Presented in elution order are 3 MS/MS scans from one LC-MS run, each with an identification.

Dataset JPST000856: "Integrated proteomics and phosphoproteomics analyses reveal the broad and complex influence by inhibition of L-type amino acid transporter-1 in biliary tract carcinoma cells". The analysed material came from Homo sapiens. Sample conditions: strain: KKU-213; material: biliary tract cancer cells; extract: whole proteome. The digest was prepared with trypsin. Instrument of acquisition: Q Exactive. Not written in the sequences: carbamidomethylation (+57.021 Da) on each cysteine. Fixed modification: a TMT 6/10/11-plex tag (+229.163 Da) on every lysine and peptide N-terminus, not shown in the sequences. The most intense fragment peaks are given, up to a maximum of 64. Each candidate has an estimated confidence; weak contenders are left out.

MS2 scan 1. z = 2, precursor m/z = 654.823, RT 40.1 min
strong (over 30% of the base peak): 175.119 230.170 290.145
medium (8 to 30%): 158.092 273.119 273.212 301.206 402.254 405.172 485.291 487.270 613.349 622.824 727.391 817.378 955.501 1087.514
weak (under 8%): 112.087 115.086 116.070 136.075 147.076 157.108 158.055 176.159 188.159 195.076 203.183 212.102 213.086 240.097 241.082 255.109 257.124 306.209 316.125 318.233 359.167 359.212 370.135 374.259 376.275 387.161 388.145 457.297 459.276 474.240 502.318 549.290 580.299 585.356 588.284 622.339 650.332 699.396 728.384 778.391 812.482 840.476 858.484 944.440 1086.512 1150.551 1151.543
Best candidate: ATM[+15.9949]QNLN[+0.9840]DR
Estimated confidence: 0.99
Matched intensity: 68%; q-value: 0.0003; Measured neutral mass: 1307.631 Da
Peak annotations:
112.087 → imm. R-NH3
157.108 → y1-H2O
158.092 → y1-NH3
175.119 → y1
230.170 → whole tag
273.119 → y2-NH3
273.212 → a1
290.145 → y2
301.206 → b1
374.259 → a2
387.161 → y3-H2O
388.145 → y3-NH3
402.254 → b2
405.172 → y3
485.291 → b3-CH4SO
549.290 → b3
613.349 → b4-CH4SO
622.824 → prec-CH4SO++
727.391 → b5-CH4SO
840.476 → b6-CH4SO
944.440 → y8-CH4SO
955.501 → b7-CH4SO

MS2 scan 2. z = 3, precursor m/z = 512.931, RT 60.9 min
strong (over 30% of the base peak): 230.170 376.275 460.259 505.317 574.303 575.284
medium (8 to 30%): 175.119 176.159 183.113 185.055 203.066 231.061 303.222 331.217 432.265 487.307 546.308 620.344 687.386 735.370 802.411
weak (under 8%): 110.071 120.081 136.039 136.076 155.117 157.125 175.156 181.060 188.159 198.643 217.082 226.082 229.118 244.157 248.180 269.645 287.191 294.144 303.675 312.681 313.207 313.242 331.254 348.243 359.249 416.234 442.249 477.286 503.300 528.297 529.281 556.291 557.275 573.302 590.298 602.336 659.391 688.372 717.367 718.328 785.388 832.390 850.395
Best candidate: TENLN[+0.9840]DDEK
Estimated confidence: 0.98
Matched intensity: 73%; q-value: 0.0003; Protein's organism: Homo sapiens; Measured neutral mass: 1535.771 Da
Peak annotations:
203.066 → int. N[+0.9840]D-CO
229.118 → int. LN[+0.9840]
230.170 → whole tag
231.061 → int. N[+0.9840]D
244.157 → y2-H2O++
303.222 → a1
331.217 → b1
359.249 → y1-NH3
376.275 → y1
432.265 → a2
442.249 → b2-H2O
460.259 → b2
487.307 → y2-H2O
505.317 → y2
546.308 → a3
556.291 → b3-H2O
557.275 → b3-NH3
574.303 → b3
602.336 → y3-H2O
620.344 → y3
659.391 → a4
687.386 → b4
717.367 → y4-H2O
735.370 → y4
785.388 → b5-NH3
802.411 → b5
832.390 → y5-H2O
850.395 → y5

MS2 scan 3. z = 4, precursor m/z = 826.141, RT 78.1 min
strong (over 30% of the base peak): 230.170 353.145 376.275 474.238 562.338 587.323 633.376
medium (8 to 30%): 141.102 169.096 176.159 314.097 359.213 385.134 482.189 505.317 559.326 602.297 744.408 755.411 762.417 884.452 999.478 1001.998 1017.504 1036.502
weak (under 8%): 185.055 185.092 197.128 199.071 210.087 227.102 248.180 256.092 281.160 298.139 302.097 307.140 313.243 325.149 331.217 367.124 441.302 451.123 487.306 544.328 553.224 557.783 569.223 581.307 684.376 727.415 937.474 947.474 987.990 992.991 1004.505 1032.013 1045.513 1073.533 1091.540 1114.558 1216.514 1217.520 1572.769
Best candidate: EDLPAEN[+0.9840]GET[+79.9663]KTEESPASDEAGEK
Estimated confidence: 0.90
Matched intensity: 74%; Protein's organism: Homo sapiens; Measured neutral mass: 3300.535 Da
Peak annotations:
141.102 → int. PA-CO
169.096 → int. PA
185.092 → int. SP
230.170 → whole tag
298.139 → int. PAE
302.097 → int. EN[+0.9840]G
331.217 → a1
359.213 → b1
376.275 → y1
474.238 → b2
487.306 → y2-H2O
505.317 → y2
544.328 → y3-H2O
557.783 → y9-H2O++
559.326 → a3
562.338 → y3
587.323 → b3
633.376 → y4
684.376 → b4
727.415 → a5
744.408 → y5-H2O
755.411 → b5
762.417 → y5
884.452 → b6
992.991 → b14-H3PO4++
999.478 → b7
1017.504 → y8-H2O
1036.502 → b15-H3PO4++
1114.558 → y9-H2O